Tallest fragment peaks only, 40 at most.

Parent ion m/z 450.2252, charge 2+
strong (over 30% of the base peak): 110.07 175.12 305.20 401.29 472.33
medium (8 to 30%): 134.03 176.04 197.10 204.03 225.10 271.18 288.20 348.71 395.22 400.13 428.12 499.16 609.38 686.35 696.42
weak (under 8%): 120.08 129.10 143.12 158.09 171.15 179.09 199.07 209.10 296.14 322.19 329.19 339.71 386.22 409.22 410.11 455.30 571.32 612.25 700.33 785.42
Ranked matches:
#1 [Carbamyl]-C[Carbamidomethyl]SHALIR: 0.90
Elemental formula: C36H62N14O11S
Calculated mass: 898.4443 Da
Precursor error: -9.4 ppm
Order taken from the database: none
Peak labels: 175.12 is y1, 288.20 is y2, 401.29 is y3, 472.33 is y4, 609.38 is y5, 305.20 is y5 2+, 696.42 is y6, 348.71 is y6 2+, 158.09 is y1-NH3, 271.18 is y2-NH3, 455.30 is y4-NH3, 339.71 is y6-H2O 2+, 197.10 is internal SH-CO, 209.10 is internal HA, 225.10 is internal SH, 296.14 is internal SHA, 322.19 is internal HAL, 409.22 is internal SHAL, 110.07 is Imm-H

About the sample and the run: The sample was obtained from Homo sapiens. The digest was prepared with trypsin. Peptides were fragmented with HCD.